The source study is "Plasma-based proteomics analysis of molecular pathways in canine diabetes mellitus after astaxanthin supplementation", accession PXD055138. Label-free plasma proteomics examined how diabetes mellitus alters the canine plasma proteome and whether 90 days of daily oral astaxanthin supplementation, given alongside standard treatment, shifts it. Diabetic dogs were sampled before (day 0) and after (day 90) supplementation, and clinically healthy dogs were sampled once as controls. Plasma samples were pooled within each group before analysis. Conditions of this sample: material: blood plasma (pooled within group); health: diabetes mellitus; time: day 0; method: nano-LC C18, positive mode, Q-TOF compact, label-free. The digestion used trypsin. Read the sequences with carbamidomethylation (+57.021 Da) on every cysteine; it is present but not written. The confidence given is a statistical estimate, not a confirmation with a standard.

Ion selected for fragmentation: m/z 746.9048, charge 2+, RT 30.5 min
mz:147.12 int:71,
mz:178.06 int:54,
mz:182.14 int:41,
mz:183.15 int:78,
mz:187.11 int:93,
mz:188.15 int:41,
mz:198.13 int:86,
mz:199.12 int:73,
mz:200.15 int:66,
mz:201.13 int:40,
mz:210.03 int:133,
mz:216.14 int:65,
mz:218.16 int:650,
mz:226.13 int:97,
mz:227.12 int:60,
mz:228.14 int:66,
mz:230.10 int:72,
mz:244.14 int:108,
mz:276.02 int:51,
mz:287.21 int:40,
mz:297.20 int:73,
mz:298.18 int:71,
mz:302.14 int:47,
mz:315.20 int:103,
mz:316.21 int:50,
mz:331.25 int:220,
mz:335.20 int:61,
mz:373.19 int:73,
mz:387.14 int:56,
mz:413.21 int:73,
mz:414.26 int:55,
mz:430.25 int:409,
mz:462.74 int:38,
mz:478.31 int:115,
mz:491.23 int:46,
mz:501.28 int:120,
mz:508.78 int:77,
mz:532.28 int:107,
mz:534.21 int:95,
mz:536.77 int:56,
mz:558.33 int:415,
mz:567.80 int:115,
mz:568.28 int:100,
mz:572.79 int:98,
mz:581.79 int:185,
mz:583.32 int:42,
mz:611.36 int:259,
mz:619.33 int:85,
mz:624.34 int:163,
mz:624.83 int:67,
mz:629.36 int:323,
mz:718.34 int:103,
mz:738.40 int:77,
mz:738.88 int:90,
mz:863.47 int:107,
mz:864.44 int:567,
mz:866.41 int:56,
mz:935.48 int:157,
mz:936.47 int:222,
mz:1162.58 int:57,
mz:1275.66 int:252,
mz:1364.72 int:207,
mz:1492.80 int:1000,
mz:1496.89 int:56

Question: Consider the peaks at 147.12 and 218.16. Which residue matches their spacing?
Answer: The two peaks differ by 71.04; this matches alanine (A), residue mass 71.04.

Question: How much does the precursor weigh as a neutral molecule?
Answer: 1491.795 Da, found by subtracting 1.00728 from the m/z and multiplying the difference by 2.

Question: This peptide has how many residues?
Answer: Number of residues: 13.

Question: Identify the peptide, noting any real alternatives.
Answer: KSVDKAPECFLAK [0.99]

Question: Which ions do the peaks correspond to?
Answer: 147.12 y1 | 187.11 SV internal | 188.15 a2 | 198.13 b2-18 | 201.13 y2-17 | 216.14 b2 | 218.16 y2 | 244.14 DK internal | 287.21 a3 | 297.20 b3-18 | 298.18 b3-17 | 302.14 SVD internal | 315.20 b3 | 331.25 y3 | 387.14 PEC internal | 413.21 b4-17 | 430.25 b4 | 478.31 y4 | 532.28 y9^2 | 534.21 PECF internal | 558.33 b5 | 572.79 b10-18^2 | 581.79 b10^2 | 611.36 b6-18 | 629.36 b6 | 718.34 PECFLA internal | 738.40 prec-17^2 | 864.44 y7 | 935.48 y8 | 1162.58 b10 | 1275.66 b11 | 1364.72 y12 | 1492.80 prec

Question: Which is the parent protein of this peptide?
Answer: Serotransferrin (INHCA, A0A8C0TKF4), residues 646 to 658; it is shared, with other genes numbering 1.

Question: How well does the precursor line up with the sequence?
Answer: The error is +13.1 ppm, given a calculated m/z of 746.8951.